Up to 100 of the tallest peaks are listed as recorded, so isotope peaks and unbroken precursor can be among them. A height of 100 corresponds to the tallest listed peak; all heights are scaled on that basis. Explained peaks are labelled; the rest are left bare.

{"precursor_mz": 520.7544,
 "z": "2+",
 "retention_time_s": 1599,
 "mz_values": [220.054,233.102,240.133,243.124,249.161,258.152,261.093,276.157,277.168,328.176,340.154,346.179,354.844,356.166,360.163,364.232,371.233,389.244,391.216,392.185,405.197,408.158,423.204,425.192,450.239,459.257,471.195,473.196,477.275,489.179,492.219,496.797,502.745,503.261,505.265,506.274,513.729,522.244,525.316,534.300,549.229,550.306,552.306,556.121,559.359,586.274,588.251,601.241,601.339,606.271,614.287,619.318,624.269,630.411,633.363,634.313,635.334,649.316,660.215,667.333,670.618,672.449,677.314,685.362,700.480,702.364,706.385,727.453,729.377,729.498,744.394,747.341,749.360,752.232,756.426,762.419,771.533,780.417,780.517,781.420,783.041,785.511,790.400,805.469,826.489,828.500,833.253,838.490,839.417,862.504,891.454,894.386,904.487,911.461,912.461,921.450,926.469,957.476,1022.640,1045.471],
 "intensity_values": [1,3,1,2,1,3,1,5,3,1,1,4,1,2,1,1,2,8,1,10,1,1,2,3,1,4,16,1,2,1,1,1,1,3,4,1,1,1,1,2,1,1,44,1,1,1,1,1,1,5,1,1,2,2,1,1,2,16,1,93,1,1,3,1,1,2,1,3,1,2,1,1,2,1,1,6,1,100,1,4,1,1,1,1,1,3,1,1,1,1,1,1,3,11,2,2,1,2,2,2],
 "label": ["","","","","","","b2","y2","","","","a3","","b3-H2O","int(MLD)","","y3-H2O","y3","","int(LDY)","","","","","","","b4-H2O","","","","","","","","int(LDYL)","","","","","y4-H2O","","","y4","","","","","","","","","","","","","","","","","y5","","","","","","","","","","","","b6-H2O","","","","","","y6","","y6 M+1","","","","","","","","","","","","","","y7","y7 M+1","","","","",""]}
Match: EMLDYLEK, almost certain
Mods: none
Calculated mass: 1039.4896 Da
Error: +4.5 ppm
Measured neutral mass: 1039.494 Da
Residues the ladder does not order: E7-K8

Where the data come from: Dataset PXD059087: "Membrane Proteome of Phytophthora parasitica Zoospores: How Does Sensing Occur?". The sample comes from Phytophthora nicotianae. Proteins were subjected to digestion with trypsin. Recorded on timsTOF Pro.